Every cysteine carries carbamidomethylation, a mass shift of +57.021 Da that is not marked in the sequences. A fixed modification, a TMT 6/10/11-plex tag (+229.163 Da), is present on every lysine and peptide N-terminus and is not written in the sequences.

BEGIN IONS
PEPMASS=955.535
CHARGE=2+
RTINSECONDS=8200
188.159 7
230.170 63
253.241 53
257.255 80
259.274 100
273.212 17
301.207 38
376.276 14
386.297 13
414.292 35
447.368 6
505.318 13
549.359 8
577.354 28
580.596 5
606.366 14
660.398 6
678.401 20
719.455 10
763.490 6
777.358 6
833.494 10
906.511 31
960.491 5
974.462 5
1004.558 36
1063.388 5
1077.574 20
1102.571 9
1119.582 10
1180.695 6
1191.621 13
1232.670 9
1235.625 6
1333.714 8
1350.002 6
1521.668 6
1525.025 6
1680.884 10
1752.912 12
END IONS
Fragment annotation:
- 376.276: y1 +K
- 505.318: y2 +E
- 606.366: y3 +T
- 719.455: y4 +L
- 833.494: y5 +N
- 1004.558: y7 +GN
- 1119.582: y8 +D
- 1232.670: y9 +L
- 1333.714: y10 +T
- 301.207: b1 +A
- 414.292: b2 +L
- 577.354: b3 +Y
- 678.401: b4 +T
- 906.511: b6 +LD
- 1077.574: b8 +GN
- 1191.621: b9 +N
- 660.398: b4-H2O
- 273.212: a1
- 386.297: a2
- 549.359: a3
- 230.170: cleaved tag
First choice: ALYTLDGNNLTEK
ID confidence: 99%
Other candidates: none close
Molecular formula: C79[13C]8H142N18[15N]2O27 | Monoisotopic mass: 1909.0562 Da | Matched intensity: 55% | Bonds covered: 11 of 12 | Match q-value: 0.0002 | From protein: Uncharacterized protein (MGAL_10B036217, A0A8B6EYQ6) | Position in protein: 87-99

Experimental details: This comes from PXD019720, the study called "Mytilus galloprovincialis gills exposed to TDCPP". The sample was taken from Mytilus galloprovincialis. Experimental condition: run type: fraction series; material: gills; mixed conditions: control, solvent control (acetone) and TDCPP 10 µg/L at 7 and 28 days; extract: high pH reversed-phase peptide fraction; fraction: fraction 7. Digestion protease: trypsin. Tandem mass spectra were obtained on LTQ Orbitrap Elite.